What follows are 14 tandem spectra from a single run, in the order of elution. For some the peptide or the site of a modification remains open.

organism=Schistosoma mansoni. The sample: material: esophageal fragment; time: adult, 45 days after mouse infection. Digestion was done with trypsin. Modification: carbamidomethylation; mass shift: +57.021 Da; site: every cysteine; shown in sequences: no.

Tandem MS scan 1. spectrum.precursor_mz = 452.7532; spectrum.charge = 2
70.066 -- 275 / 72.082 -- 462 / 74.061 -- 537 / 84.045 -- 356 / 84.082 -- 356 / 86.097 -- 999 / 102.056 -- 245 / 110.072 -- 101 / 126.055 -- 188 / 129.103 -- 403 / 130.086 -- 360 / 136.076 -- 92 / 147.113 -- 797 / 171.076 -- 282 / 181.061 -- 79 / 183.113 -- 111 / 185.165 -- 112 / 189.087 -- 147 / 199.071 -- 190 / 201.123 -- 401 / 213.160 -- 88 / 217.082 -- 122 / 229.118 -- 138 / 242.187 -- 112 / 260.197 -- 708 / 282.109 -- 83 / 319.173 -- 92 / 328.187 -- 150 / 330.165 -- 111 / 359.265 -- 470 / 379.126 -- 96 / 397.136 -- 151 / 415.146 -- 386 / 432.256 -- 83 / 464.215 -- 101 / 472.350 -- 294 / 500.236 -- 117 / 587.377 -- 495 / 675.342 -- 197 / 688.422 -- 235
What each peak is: 147.113: y1+ +K; 260.197: y2+ +L; 359.265: y3+ +V; 472.350: y4+ +I; 587.377: y5+ +D; 688.422: y6+ +T; 217.082: b2+ +ES; 129.103: y1-H2O+; 130.086: y1-NH3+; 242.187: y2-H2O+; 199.071: b2-H2O+; 415.146: b4-H2O+; 102.056: a1+; 189.087: a2+; 185.165: internal IV-CO; 201.123: internal DI-CO; 213.160: internal IV; 229.118: internal DI; 328.187: internal DIV; 330.165: internal TDI; 72.082: Imm-V; 74.061: Imm-T; 84.045: Imm-E-H2O; 84.082: Imm-K-NH3; 86.097: Imm-L/I
Proposed sequence: ESTDIVLK (very high, 99%)
Molecular formula: C39H69N9O15
Explained intensity: 81%
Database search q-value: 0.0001

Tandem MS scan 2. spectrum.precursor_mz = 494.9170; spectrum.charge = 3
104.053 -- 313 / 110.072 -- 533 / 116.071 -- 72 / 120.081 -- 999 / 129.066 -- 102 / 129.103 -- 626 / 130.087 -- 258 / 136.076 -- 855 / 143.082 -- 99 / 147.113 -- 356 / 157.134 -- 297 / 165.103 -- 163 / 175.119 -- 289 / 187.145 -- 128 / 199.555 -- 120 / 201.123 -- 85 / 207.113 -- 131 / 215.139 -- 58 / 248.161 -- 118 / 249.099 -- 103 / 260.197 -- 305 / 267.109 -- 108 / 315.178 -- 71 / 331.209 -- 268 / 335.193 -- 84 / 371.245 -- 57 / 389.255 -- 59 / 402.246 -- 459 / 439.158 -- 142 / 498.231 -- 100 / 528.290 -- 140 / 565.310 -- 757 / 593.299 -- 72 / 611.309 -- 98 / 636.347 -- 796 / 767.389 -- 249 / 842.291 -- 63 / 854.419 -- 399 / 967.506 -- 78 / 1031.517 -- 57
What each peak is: 175.119: y1+ +R; 331.209: y3+ +GV; 402.246: y4+ +A; 565.310: y5+ +Y; 636.347: y6+ +A; 767.389: y7+ +M; 854.419: y8+ +S; 967.506: y9+ +L; 129.066: b2+ +AG; 498.231: b7-H2O+; 611.309: b8-H2O+; 187.145: internal TL-CO; 201.123: internal LS; 215.139: internal TL; 104.053: Imm-M; 136.076: Imm-Y
Proposed sequence: AGAGSATLSMAYAGVR (very high, 99%)
Molecular formula: C62H103N19O21S
Explained intensity: 50%
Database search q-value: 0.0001

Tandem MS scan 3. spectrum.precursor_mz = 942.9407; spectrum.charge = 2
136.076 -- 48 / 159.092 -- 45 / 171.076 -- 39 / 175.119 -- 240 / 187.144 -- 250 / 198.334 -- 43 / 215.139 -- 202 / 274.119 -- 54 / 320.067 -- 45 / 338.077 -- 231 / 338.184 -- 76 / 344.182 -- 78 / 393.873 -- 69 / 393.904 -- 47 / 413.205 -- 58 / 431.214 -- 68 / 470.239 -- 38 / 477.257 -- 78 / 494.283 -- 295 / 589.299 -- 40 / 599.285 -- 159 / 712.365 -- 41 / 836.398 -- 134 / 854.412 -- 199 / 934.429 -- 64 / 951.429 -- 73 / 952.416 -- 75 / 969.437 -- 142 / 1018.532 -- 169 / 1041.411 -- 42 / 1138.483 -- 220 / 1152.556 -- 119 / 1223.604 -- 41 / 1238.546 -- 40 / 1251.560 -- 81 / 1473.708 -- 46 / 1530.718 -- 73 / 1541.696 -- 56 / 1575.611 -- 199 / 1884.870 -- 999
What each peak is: 175.119: y1+ +R; 494.283: y3+ +YR; 854.412: y7+; 969.437: y8+ +D; 1541.696: y13+; 215.139: b2+ +TL; 344.182: b3+ +E; 431.214: b4+ +S; 477.257: y3-NH3+; 836.398: y7-H2O+; 951.429: y8-H2O+; 952.416: y8-NH3+; 1138.483: y10-NH3+; 1251.560: y11-NH3+; 413.205: b4-H2O+; 599.285: b5-H2O+; 712.365: b6-H2O+; 187.144: a2+; 934.429: precursor-NH3++; 1884.870: precursor+; 274.119: internal SW; 136.076: Imm-Y; 159.092: Imm-W
Proposed sequence: TLESWIADDTSGDYRR (high, 90%)
Molecular formula: C80H121N23O30
Explained intensity: 73%
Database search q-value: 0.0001

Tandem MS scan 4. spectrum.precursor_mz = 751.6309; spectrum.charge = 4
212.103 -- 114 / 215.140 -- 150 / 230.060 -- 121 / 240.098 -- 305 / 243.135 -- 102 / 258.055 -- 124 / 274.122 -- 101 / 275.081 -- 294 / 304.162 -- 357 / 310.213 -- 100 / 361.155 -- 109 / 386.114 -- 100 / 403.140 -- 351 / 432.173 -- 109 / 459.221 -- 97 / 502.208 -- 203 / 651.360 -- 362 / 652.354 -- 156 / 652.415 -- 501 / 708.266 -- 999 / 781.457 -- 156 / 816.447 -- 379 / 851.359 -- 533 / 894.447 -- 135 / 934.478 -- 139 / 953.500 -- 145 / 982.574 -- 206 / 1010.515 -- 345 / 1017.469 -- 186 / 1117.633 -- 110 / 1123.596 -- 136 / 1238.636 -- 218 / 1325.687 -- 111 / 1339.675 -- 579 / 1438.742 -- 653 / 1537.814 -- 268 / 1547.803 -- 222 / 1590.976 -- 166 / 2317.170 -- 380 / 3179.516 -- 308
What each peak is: 1547.803: y13+; 2317.170: y20+; 275.081: b2+ +CN; 403.140: b3+ +Q; 502.208: b4+ +V; 258.055: b2-NH3+; 386.114: b3-NH3+
Proposed sequence: CNQVGKPVICATQMLESMTTKPRPTR (low, 60%)

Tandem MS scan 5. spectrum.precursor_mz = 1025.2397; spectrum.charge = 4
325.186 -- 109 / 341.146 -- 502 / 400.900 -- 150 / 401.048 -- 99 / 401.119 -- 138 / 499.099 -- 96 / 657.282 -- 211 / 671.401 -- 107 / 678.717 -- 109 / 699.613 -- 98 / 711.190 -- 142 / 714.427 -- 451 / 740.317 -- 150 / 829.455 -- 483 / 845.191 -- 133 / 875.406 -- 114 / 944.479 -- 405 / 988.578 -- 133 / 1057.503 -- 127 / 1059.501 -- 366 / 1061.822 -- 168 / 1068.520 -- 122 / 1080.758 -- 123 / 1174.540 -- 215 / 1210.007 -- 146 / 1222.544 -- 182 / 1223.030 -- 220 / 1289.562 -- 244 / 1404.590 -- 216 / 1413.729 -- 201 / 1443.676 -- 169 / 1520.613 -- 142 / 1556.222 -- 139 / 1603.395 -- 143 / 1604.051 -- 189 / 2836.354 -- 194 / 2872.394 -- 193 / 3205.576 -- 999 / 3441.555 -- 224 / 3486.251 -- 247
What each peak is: 714.427: y6+; 829.455: y7+ +D; 944.479: y8+ +D; 1059.501: y9+ +D; 1174.540: y10+ +D; 1289.562: y11+ +D; 1404.590: y12+ +D; 1222.544: y21++; 1413.729: b13+; 341.146: internal PEN; 657.282: internal PENSTQ
Proposed sequence: QIPENSTQTLTSIKLPEQIERGDDDDDDDDNVNIVR (high, 90%)
Molecular formula: C168H273N49O70
Explained intensity: 40%
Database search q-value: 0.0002

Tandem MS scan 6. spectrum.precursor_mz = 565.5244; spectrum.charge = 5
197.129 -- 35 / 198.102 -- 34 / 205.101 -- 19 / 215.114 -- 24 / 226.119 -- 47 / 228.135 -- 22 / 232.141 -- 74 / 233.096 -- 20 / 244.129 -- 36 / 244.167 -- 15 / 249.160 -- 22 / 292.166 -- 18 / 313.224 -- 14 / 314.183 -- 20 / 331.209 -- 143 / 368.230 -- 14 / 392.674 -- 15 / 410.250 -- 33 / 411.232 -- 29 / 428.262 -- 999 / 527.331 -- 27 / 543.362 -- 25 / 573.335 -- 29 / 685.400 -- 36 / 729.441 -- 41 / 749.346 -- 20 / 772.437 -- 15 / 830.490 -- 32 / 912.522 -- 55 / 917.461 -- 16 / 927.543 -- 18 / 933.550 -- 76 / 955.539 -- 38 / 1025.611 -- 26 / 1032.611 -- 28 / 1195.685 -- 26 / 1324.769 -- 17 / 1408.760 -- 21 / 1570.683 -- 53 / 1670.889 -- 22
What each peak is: 232.141: y2+ +GR; 331.209: y3+ +V; 428.262: y4+ +P; 527.331: y5+ +V; 685.400: y7+ +GT; 912.522: y10+ +GGI; 1025.611: y11+ +I; 233.096: b2+ +MT; 955.539: b8+; 1408.760: b12+; 1670.889: b14+ +VY; 215.114: y2-NH3+; 314.183: y3-NH3+; 410.250: y4-H2O+; 411.232: y4-NH3+; 205.101: a2+; 927.543: a8+; 197.129: internal VP; 228.135: internal IGG; 244.129: internal DK; 292.166: internal YK
Proposed sequence: MTDKPLRIPLQDVYKIGGIGTVPVGR (high, 90%)
Molecular formula: C127H215N35O35S
Explained intensity: 76%
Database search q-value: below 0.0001

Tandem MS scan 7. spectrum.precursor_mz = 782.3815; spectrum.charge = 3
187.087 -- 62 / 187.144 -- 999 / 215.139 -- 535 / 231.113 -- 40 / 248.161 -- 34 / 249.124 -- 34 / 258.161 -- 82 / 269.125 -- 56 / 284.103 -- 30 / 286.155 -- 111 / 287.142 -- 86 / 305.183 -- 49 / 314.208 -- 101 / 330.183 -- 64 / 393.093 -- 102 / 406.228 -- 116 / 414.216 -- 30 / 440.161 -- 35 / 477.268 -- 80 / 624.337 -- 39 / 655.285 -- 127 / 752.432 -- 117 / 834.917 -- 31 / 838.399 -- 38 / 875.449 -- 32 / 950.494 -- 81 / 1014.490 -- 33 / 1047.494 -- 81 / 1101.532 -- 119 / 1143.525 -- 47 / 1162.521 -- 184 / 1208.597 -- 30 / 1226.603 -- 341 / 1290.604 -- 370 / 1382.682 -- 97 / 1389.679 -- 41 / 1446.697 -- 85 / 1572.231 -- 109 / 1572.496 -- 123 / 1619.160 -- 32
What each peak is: 248.161: y2+ +TK; 305.183: y3+ +G; 406.228: y4+ +T; 477.268: y5+ +A; 624.337: y6+ +F; 752.432: y7+ +K; 1014.490: y9+ +M[+15.9949]D; 1290.604: y11+ +FE; 1389.679: y12+ +V; 1446.697: y13+ +G; 215.139: b2+ +TI; 314.208: b3+ +V; 950.494: y9-CH4SO+; 1226.603: y11-CH4SO+; 187.144: a2+; 258.161: internal VW-CO; 269.125: internal NGP; 286.155: internal VW
Proposed sequence: TIVWNGPMGVFEM[+15.9949]DKFATGTK (very high, 99%)
Molecular formula: C106H161N25O31S2
Explained intensity: 68%
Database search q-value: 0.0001

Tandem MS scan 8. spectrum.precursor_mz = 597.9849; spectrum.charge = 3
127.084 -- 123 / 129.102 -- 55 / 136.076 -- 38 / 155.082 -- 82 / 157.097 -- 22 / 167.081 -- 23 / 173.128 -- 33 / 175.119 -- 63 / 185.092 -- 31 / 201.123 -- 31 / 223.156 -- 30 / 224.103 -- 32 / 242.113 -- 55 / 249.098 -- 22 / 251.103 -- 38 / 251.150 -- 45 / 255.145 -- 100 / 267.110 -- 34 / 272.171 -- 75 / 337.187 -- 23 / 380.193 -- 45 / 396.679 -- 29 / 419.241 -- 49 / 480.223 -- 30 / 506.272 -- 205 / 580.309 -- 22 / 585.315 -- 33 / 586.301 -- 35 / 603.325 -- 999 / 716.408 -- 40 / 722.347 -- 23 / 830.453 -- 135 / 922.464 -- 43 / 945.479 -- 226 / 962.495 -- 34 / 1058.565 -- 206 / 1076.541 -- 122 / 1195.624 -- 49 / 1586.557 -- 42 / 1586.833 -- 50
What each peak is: 175.119: y1+ +R; 272.171: y2+ +P; 419.241: y3+ +F; 506.272: y4+ +S; 603.325: y5+ +P; 716.408: y6+ +L; 830.453: y7+ +N; 945.479: y8+ +D; 1058.565: y9+ +L; 1195.624: y10+ +H; 155.082: b2+ +GP; 242.113: b3+ +S; 962.495: b9+; 1076.541: b10+ +N; 255.145: y2-NH3+; 585.315: y5-H2O+; 586.301: y5-NH3+; 224.103: b3-H2O+; 337.187: b4-H2O+; 127.084: a2+; 157.097: internal PS-CO; 167.081: internal PS-H2O; 173.128: internal SL-CO; 185.092: internal PS; 201.123: internal SL; 223.156: internal HL-CO; 249.098: internal EH-H2O; 251.150: internal HL; 267.110: internal EH; 380.193: internal LEH; 480.223: internal HLDN
Proposed sequence: GPSLLEHLDNLPSFPR (very high, 99%)
Molecular formula: C81H126N22O24
Explained intensity: 90%
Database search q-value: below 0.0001

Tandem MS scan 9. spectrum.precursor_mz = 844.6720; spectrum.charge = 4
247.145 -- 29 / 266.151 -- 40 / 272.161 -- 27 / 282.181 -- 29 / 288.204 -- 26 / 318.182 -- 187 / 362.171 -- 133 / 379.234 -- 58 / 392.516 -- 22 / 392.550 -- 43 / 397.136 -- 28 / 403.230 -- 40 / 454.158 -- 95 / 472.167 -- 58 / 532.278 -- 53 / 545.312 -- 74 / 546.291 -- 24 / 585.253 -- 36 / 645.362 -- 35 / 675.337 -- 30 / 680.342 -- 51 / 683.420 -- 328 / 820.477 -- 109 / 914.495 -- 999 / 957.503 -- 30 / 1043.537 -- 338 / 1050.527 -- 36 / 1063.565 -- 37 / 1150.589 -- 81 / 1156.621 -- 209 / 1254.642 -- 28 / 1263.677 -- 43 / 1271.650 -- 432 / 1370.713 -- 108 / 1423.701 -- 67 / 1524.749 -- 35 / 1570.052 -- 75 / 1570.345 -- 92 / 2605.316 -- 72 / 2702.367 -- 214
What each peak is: 683.420: y6+; 820.477: y7+ +H; 1063.565: y9+ +NE; 532.278: y9++; 1150.589: y10+ +S; 1263.677: y11+ +L; 1423.701: y12+ +C; 1524.749: y13+ +T; 1254.642: y22++; 2605.316: y23+ +P; 2702.367: y24+ +P; 472.167: b5-H2O+; 585.253: b6-H2O+; 266.151: internal APP; 272.161: internal TGL; 282.181: internal LAP; 379.234: internal LAPP; 680.342: internal PPALWD
Proposed sequence: ESDTGLAPPALWDLAADKTCLSNEHPLQVAR (high, 90%)
Molecular formula: C146H231N41O49S
Explained intensity: 31%
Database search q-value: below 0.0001

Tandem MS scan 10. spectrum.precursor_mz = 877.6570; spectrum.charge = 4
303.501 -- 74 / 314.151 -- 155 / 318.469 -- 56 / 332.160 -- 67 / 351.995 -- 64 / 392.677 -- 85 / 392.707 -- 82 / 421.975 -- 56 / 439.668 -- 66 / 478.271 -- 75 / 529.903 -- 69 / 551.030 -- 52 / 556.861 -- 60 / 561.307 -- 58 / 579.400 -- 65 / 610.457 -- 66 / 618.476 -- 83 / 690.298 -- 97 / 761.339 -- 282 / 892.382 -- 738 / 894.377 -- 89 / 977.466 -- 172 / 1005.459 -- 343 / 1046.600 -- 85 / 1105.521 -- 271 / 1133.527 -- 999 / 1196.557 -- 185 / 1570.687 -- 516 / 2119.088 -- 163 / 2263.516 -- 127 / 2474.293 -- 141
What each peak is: 478.271: y4+; 1196.557: y10+; 690.298: b5+; 761.339: b6+ +A; 892.382: b7+ +M; 1005.459: b8+ +L; 1133.527: b9+ +Q; 977.466: a8+; 1105.521: a9+; 314.151: internal PSF-H2O; 332.160: internal PSF
Proposed sequence: FRCPEAMLQPSFLGMECSGIHETTYSSIMK (low, 60%)

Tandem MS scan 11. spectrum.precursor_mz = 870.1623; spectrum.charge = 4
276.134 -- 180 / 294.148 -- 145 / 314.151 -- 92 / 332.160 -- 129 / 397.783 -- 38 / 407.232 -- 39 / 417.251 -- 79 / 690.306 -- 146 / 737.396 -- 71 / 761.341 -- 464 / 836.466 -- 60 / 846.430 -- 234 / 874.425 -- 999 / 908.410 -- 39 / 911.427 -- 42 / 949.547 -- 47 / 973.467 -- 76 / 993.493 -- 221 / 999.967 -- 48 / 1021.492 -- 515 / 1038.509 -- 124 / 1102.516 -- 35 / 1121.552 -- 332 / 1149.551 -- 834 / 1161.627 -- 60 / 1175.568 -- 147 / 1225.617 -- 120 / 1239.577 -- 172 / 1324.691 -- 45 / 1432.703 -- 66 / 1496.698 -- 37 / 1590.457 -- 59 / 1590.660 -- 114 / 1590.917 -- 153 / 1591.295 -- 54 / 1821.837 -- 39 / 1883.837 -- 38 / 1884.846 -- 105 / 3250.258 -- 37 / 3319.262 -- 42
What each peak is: 294.148: y2+ +M[+15.9949]K; 407.232: y3+ +I; 973.467: y8+; 1102.516: y9+ +E; 1239.577: y10+ +H; 1496.698: y13+ +SGI; 1884.846: y17+; 690.306: b5+; 761.341: b6+ +A; 874.425: b7+ +L; 1021.492: b8+ +F; 1149.551: b9+ +Q; 1038.509: y9-CH4SO+; 1175.568: y10-CH4SO+; 1432.703: y13-CH4SO+; 846.430: a7+; 993.493: a8+; 1121.552: a9+; 276.134: internal FQ; 314.151: internal PSF-H2O; 332.160: internal PSF
Proposed sequence: FRCPEALFQPSFLGMEASGIHETTYNSIM[+15.9949]K (high, 90%)
Molecular formula: C154H233N39O47S3
Explained intensity: 81%
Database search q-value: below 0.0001

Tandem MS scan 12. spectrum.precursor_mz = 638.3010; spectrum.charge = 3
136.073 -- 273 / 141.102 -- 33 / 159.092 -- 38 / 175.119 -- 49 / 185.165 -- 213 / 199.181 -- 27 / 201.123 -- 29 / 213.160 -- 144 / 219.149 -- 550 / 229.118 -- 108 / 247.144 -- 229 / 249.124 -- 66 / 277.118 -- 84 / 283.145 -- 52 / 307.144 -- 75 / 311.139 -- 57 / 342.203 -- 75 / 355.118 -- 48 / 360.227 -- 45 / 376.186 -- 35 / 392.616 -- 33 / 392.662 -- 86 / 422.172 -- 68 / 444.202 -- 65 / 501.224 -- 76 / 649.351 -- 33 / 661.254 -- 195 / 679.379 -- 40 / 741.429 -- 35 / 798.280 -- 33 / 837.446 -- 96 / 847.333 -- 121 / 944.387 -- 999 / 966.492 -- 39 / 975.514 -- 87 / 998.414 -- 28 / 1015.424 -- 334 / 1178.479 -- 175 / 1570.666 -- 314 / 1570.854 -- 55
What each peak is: 307.144: y2+ +CK; 444.202: y3+ +H; 501.224: y4+ +G; 661.254: y5+ +C; 847.333: y6+ +W; 944.387: y7+ +P; 1015.424: y8+ +A; 1178.479: y9+ +Y; 247.144: b2+ +FV; 360.227: b3+ +L; 219.149: a2+; 185.165: internal VL-CO; 201.123: internal VE-CO; 213.160: internal VL; 229.118: internal VE; 249.124: internal EF-CO; 277.118: internal EF; 283.145: internal FY-CO; 311.139: internal FY; 342.203: internal LVE; 355.118: internal CGH; 376.186: internal VEF; 798.280: internal PWCGHC; 136.073: Imm-Y; 159.092: Imm-W
Proposed sequence: FVLVEFYAPWCGHCK (very high, 99%)
Molecular formula: C91H125N21O21S2
Explained intensity: 80%
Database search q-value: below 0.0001

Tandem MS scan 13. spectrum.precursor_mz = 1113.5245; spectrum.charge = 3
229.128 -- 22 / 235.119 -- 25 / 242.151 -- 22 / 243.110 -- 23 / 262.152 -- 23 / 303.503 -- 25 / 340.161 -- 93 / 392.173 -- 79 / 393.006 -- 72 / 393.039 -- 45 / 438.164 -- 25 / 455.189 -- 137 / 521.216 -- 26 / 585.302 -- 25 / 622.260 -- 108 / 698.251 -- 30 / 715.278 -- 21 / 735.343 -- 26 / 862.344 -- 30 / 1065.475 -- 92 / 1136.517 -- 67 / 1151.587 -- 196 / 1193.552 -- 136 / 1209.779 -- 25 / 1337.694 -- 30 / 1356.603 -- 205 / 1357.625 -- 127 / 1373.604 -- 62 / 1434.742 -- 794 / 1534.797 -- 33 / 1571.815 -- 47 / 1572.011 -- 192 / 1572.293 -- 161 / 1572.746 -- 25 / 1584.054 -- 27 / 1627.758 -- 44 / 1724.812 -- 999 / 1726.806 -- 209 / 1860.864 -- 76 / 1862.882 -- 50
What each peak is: 392.173: y3+ +GCR; 521.216: y4+ +E; 622.260: y5+ +T; 735.343: y6+ +I; 1065.475: y9+ +GCL; 1136.517: y10+ +A; 1193.552: y11+ +G; 1356.603: y12+ +Y; 1627.758: y15+ +TGI; 1724.812: y16+ +P; 242.151: b3+ +AGL; 235.119: internal HP; 243.110: internal NQ; 340.161: internal PNQ; 455.189: internal PNQD
Proposed sequence: AGLPNQDMEFVQFHPTGIYGAGCLITEGCR (high, 90%)
Molecular formula: C145H220N40O45S3
Explained intensity: 47%
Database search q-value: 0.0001

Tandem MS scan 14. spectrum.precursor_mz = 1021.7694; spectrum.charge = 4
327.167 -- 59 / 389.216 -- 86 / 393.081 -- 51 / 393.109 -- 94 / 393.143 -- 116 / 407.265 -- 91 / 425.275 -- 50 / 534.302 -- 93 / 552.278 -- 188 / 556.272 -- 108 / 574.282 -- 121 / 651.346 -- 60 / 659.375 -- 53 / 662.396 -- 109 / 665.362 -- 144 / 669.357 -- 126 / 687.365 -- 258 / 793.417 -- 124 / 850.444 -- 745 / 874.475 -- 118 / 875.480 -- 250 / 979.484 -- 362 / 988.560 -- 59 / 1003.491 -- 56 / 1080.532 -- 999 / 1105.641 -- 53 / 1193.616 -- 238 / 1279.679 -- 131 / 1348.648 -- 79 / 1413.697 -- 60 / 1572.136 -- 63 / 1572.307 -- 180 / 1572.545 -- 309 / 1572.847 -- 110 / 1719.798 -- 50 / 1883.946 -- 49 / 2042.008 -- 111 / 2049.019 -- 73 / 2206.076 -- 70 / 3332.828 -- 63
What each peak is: 389.216: y3+ +VDR; 552.278: y4+ +Y; 665.362: y5+ +I; 793.417: y6+ +Q; 850.444: y7+ +G; 979.484: y8+ +E; 1080.532: y9+ +T; 1193.616: y10+ +I; 1413.697: y12+ +GY; 574.282: b6+; 687.365: b7+ +I; 327.167: b4-H2O+; 556.272: b6-H2O+; 669.357: b7-H2O+; 659.375: a7+; 425.275: internal PILT
Proposed sequence: SGSITQIPILTMPNDDITHPIPDLTGYITEGQIYVDR (high, 90%)
Molecular formula: C181H287N45O60S
Explained intensity: 60%
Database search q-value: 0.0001